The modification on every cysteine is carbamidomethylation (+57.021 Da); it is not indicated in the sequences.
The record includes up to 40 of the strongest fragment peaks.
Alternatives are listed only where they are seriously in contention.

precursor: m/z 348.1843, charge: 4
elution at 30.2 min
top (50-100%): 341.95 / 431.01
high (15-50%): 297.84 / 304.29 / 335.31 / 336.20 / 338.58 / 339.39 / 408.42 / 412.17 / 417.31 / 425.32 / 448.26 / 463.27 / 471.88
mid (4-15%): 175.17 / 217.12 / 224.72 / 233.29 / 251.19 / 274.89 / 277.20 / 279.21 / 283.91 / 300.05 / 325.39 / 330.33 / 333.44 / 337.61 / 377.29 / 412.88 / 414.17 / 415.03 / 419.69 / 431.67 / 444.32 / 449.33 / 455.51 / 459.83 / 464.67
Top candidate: VKDEDKLNLCR
Est. probability: 98%
PTMs: only the fixed ones; Elemental formula: C57H100N18O20S; Precursor mass error: -0.1 ppm; Order not fixed by the main ion series: K2-E4, D5-L7
Marked peaks: 175.17 -> y1, 335.31 -> y2, 448.26 -> y3, 459.83 -> y7 2+, 431.01 -> y10 3+, 415.03 -> b7 2+, 471.88 -> b8 2+, 449.33 -> y3 isotope

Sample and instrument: The material is from Magallana gigas. The sample: material: gill mitochondria; extract: phosphoprotein-enriched mitochondrial proteins. Enzymatic digestion was performed using trypsin. Fragmentation method: CID. Fragment m/z values are accurate only to about 0.5.